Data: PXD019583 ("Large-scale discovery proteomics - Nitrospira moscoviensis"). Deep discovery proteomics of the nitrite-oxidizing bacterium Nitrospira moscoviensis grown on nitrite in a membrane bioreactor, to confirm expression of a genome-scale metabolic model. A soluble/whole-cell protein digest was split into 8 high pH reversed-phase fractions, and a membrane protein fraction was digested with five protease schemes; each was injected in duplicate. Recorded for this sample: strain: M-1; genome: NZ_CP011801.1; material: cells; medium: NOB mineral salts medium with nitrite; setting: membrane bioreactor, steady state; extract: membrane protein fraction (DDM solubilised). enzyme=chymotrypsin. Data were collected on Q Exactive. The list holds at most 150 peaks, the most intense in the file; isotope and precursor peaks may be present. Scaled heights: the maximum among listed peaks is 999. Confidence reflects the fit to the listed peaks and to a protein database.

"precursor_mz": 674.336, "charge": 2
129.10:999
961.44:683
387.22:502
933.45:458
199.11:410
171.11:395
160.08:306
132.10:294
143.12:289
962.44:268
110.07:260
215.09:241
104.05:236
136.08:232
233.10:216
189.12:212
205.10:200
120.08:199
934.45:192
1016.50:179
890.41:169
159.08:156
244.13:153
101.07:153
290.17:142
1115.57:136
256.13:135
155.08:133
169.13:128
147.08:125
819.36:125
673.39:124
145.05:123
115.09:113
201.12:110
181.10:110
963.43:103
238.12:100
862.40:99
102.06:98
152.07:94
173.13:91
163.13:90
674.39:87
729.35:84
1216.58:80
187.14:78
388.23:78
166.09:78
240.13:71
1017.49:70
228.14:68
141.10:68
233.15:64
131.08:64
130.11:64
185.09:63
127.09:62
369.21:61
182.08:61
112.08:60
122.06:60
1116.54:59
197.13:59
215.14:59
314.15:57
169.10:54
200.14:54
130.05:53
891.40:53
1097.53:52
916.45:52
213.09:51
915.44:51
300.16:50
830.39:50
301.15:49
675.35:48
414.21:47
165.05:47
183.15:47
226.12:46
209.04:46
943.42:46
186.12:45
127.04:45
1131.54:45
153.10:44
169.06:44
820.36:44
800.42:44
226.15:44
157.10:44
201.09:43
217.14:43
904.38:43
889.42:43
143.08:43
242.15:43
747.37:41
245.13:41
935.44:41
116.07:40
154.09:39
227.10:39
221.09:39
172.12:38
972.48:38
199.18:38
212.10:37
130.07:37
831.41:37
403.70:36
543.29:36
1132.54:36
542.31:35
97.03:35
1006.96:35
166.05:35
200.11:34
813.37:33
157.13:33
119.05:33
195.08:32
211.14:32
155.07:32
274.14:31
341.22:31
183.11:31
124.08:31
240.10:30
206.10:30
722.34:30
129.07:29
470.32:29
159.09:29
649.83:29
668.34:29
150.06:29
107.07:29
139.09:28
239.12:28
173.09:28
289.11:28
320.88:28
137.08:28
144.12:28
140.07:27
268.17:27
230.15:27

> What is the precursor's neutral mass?
The neutral mass is 1346.657 Da, from (m/z − 1.00728) × 2.

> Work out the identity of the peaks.
132.10 y1 | 189.12 y2 | 290.17 y3 | 387.22 y4 | 800.42 y8 | 1016.50 y10 | 1115.57 y11 | 233.10 b2 | 819.36 b7 | 890.41 b8 | 961.44 b9 | 171.11 y2-H2O | 369.21 y4-H2O | 215.09 b2-H2O | 314.15 b3-H2O | 205.10 a2 | 933.45 a9 | 238.12 int. PTG-H2O | 240.13 int. AAP | 256.13 int. PTG | 414.21 int. RDAA | 104.05 imm M | 172.12 y2-H2O isotope | 206.10 a2 isotope | 239.12 int. PTG-H2O isotope | 388.23 y4 isotope | 820.36 b7 isotope | 891.40 b8 isotope | 934.45 a9 isotope | 962.44 b9 isotope

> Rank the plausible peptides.
MTVTDRDAAPTGL 0.99

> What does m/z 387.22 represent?
m/z 387.22 represents y4, namely the last 4 residues (PTGL), charge 1+.

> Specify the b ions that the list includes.
b2, b7, b8 and b9.

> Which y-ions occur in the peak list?
y1, y2, y3, y4, y8, y10 and y11.

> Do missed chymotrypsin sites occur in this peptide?
No, none.